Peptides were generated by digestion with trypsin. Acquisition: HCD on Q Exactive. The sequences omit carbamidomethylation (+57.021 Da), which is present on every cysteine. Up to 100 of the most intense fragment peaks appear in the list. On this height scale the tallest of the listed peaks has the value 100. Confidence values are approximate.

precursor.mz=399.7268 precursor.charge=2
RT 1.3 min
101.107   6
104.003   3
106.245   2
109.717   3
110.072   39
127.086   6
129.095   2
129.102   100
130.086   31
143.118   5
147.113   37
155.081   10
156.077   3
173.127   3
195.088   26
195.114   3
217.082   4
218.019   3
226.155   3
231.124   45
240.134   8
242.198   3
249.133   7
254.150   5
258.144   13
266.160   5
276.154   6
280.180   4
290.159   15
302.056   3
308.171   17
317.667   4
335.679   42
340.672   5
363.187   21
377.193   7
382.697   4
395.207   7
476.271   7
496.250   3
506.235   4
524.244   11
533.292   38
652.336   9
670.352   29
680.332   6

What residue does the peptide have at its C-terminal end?
K, lysine.

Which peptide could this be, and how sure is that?
KHGLSEK, 0.99

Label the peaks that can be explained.
  129.10 y1-H2O
  335.68 y6++
  110.07 Imm-H
  533.29 y5
  147.11 y1
  130.09 y1-NH3
  670.35 y6
  195.09 internal HG
  363.19 y3
  308.17 internal HGL
  258.14 y2-H2O
  652.34 b6
  476.27 y4
  249.13 b2-NH3
  395.21 internal HGLS
  101.11 a1
  276.15 y2
  266.16 b2
  317.67 b6-H2O++
  217.08 internal SE

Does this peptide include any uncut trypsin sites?
The count is 1, after K1.

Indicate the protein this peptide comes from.
Uncharacterized protein (DASC09_030020, A0AAV5QMB5, Saccharomycopsis crataegensis), residues 265 to 271.